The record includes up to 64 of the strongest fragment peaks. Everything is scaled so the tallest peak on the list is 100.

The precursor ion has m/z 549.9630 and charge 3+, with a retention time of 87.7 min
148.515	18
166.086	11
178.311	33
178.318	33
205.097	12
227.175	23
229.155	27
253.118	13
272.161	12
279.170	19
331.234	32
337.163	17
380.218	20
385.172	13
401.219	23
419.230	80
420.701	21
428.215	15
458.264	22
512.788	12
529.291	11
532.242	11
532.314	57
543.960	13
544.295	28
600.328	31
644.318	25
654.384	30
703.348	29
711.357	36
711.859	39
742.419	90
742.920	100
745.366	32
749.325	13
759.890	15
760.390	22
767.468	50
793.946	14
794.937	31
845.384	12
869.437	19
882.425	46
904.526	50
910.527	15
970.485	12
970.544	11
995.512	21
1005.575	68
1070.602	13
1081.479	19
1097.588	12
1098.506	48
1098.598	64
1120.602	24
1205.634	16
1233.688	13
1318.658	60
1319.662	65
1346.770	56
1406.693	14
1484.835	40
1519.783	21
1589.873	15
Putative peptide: LLSEPPLHTDIIHY [0.99]
Mods: none
Molecular formula: C77H118N18O22
Precursor error: +0.2 ppm
Explained intensity: 54%
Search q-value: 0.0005
Source protein: VWFA and cache domain-containing protein 1 (CACHD1, Q5VU97)
Protein's organism: Homo sapiens
Order taken from the database: none
Assigned peaks: y10 (1205.634), y12^2 (711.357), z4 (529.291), z5 (644.318), z6 (745.366), z7 (882.425), z8 (995.512), z11 (1318.658), z12^2 (703.348), z13^2 (759.890), b2 (227.175), c3 (331.234), c6 (654.384), c7 (767.468), c8 (904.526), c9 (1005.575), c10 (1120.602), c11 (1233.688), c12 (1346.770), c13^2 (742.419), z11+1 (1319.662), z12+1 (1406.693), z13+1 (1519.783), b9-18 (970.544), precursor-18^3 (543.960), y12^2 iso1 (711.859), c13^2 iso1 (742.920), z13^2 iso1 (760.390)

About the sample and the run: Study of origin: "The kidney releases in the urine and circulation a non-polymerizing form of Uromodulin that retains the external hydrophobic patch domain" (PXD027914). Biological source: Homo sapiens. Digestion of the proteins employed chymotrypsin. Fragmented by EThcD.